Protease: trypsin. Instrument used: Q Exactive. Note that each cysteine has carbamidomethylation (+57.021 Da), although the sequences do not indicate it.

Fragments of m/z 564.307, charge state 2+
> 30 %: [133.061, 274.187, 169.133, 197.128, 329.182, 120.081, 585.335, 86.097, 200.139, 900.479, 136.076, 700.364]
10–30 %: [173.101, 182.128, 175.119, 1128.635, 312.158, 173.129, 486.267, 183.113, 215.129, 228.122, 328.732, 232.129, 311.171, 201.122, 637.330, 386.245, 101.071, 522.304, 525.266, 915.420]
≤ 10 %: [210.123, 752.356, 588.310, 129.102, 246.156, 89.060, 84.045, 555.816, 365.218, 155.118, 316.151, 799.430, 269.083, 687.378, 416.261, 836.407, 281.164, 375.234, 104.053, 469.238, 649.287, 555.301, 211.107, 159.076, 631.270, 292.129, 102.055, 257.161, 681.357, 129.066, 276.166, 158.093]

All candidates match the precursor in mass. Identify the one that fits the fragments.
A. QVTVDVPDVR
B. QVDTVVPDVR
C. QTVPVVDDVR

Select A (QVTVDVPDVR). Matches among the b and y ions: 8 for A, 5 for B and 4 for C.

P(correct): 0.99
Fragment assignments:
274.187 → y2+
329.182 → b3+
585.335 → y5+
200.139 → a2+
900.479 → y8+
700.364 → y6+
175.119 → y1+
312.158 → b3-NH3+
486.267 → y4+
311.171 → b3-H2O+
101.071 → a1+
525.266 → b5-H2O+
210.123 → b2-H2O+
84.045 → imm Q-NH3
316.151 → TVD internal
799.430 → y7+
836.407 → b8-H2O+
469.238 → y4-NH3+
555.301 → prec-H2O++
211.107 → b2-NH3+
257.161 → y2-NH3+
158.093 → y1-NH3+